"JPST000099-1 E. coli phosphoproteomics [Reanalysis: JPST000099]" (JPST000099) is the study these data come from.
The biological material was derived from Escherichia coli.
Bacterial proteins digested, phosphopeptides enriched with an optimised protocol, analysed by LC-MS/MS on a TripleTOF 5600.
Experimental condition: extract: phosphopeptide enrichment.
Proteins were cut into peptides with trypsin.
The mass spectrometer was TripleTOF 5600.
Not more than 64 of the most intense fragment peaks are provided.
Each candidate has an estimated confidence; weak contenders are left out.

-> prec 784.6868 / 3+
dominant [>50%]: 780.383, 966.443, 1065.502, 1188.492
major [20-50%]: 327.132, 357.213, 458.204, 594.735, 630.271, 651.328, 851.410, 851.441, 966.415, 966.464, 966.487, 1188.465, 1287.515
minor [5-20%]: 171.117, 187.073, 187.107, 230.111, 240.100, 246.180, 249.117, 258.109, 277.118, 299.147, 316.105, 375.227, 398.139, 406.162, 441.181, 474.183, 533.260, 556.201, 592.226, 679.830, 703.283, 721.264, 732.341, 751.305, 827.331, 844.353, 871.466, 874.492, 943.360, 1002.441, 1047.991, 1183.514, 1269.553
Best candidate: ADASANNAKDDDVVDAEFEEVK, probable, 90%
Mods: none
Elemental formula: C97H150N26O42
Mass error: -0.6 ppm
Matched intensity: 52%
Backbone bonds with an ion: 10 of 21
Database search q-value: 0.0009
Protein match: Chaperone protein DnaK (dnaK, P0A6Z0)
Stretches of unproven order: A1-D2, S4-D12, F18-E19, V21-K22
Fragment matches: 246.180 y2; 375.227 y3; 651.328 y5; 780.383 y6; 851.410 y7; 966.443 y8; 1065.502 y9; 533.260 y9(2+); 1047.991 y19(2+); 187.073 b2; 258.109 b3; 1188.465 b12; 594.735 b12(2+); 357.213 y3-H2O; 240.100 b3-H2O; 327.132 b4-H2O; 1269.553 b13-H2O; 230.111 a3; 277.118 internal EF; 406.162 internal EFE; 474.183 internal KDDD